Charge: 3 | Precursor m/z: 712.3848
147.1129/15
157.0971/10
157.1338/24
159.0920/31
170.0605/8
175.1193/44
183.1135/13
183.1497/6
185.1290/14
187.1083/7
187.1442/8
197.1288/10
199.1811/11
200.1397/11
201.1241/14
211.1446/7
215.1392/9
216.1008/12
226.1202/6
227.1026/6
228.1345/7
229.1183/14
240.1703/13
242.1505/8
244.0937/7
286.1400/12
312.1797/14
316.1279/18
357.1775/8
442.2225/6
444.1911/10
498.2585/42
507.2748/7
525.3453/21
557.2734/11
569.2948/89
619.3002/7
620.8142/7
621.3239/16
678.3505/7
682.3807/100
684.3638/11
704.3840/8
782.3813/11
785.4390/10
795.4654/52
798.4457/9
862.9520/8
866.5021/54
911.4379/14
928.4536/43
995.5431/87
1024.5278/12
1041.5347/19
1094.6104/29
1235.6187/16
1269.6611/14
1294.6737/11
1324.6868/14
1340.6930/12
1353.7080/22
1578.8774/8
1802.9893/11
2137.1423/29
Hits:
1) WEQLKDQIVEALLAWHR (prob. 99%)
Modified residues: none; Chemical formula: C99H151N27O26; Mass error: +0.1 ppm; Share of listed intensity explained: 68%
Fragment annotation:
ion	m/z
y1	175.1193
y2	312.1797
y3	498.2585
y4	569.2948
y5	682.3807
y6	795.4654
y7	866.5021
y8	995.5431
y9	1094.6104
y13	1578.8774
b2	316.1279
b3	444.1911
b4	557.2734
b7	928.4536
b8	1041.5347
b10	1269.6611
b11	1340.6930
y15-NH3	1802.9893
b6-H2O	782.3813
b7-NH3	911.4379
int AL-CO	157.1338
int AL	185.1290
int VE-CO	201.1241
int DQ-CO	216.1008
int VE	229.1183
int QL	242.1505
int DQ	244.0937
int DQI	357.1775
imm(W)	159.0920

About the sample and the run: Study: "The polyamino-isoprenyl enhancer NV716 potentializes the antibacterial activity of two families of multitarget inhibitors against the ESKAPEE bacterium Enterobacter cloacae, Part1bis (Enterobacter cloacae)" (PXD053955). Organism: Enterobacter cloacae. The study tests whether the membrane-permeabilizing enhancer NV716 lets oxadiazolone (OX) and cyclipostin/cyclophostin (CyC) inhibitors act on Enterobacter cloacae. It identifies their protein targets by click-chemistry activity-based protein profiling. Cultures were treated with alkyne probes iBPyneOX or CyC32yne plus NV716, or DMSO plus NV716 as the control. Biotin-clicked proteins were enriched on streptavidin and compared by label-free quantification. The protein sample was treated with trypsin for digestion. The instrument used was Q Exactive Plus. Note that fragments of known charge are reported as if singly charged.